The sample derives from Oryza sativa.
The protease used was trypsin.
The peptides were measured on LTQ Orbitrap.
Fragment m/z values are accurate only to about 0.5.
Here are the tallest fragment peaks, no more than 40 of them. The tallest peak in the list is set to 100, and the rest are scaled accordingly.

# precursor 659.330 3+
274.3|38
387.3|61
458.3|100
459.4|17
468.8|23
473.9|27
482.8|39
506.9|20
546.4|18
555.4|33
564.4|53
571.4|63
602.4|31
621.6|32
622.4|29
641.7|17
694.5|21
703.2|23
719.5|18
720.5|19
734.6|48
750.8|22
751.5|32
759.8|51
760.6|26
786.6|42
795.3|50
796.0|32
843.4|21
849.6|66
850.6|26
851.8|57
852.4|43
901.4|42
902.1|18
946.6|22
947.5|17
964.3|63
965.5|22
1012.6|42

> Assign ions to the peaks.
y2 +VR 274.3, y3 +L 387.3, y4 +A 458.3, y5 +L 571.4, y6 +Y 734.6, y7 +D 849.6, y8 +Y 1012.6, y8^2+ 506.9, b9^2+ 482.8, b10^2+ +Y 564.4, b12^2+ +DY 703.2, b14^2+ +LA 795.3, b16^2+ +LV 901.4, b9-18 946.6, b9-18^2+ 473.9, b12-18^2+ 694.5, b14-18^2+ 786.6, y13^2+ or b13^2+ 759.8, y4 M+1 459.4, y7 M+1 850.6

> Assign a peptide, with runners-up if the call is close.
- SNKEYGDGLYDYLALVR | 99%

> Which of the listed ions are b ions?
b9, b10, b12, b14 and b16.

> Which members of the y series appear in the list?
y2, y3, y4, y5, y6, y7 and y8.